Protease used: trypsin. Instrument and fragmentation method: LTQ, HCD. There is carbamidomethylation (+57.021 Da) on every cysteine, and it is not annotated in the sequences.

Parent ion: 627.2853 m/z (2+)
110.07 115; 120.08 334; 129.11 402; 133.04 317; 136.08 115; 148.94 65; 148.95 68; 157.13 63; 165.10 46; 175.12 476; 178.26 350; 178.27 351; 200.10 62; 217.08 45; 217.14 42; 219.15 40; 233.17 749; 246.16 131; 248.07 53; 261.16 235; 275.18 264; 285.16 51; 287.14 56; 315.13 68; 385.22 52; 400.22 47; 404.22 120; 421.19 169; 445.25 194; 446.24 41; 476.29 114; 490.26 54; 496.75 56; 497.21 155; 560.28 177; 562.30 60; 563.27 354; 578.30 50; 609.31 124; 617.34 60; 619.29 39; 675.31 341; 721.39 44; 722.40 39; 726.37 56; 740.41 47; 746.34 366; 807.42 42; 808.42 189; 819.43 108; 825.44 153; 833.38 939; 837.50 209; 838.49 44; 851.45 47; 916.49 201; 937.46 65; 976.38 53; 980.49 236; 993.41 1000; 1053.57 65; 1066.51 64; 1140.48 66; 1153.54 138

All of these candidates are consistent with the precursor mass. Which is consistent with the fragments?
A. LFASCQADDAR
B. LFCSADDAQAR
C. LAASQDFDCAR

B, which is LFCSADDAQAR. b and y ions with a match: 7 for A, 12 for B and 3 for C.

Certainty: near certain, 99%
Peak annotations:
  993.41 y9
  833.38 y8
  233.17 a2
  175.12 y1
  746.34 y7
  675.31 y6
  120.08 F immonium
  133.04 C(cam) immonium
  261.16 b2
  445.25 y4
  560.28 y5
  421.19 b3
  497.21 y9 2+
  246.16 y2
  315.13 int DAQ
  1140.48 y10
  200.10 int AQ
  976.38 y9-NH3
  248.07 int CS